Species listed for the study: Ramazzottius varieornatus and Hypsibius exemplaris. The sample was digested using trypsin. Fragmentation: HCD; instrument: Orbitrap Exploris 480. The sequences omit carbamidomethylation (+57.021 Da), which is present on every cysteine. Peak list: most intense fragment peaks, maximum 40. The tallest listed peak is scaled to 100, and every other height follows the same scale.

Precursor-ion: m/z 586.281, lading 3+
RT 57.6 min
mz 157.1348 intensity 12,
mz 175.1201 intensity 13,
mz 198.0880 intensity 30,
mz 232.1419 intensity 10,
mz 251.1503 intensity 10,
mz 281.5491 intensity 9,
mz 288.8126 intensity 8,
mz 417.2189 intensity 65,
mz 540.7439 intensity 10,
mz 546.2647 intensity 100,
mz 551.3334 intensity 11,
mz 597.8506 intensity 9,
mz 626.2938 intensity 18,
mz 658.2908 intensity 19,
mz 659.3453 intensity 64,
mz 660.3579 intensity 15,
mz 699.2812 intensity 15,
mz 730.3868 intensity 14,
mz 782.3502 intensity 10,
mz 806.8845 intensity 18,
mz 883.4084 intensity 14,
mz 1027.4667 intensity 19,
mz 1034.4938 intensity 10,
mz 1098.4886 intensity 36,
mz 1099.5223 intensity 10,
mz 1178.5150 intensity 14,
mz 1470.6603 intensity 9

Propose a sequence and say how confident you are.
1. GSAILHGEM[Oxidation]DALENAGR	99%

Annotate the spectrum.
  175.1201 y1
  198.0880 b3-H2O
  232.1419 y2
  251.1503 internal-LH
  417.2189 y4
  540.7439 b11-H2O++
  546.2647 y5
  626.2938 y12-CH4SO++
  658.2908 y12++
  659.3453 y6
  730.3868 y7
  806.8845 y15++
  1027.4667 b10
  1034.4938 b11-CH4SO
  1098.4886 b11
  1178.5150 y11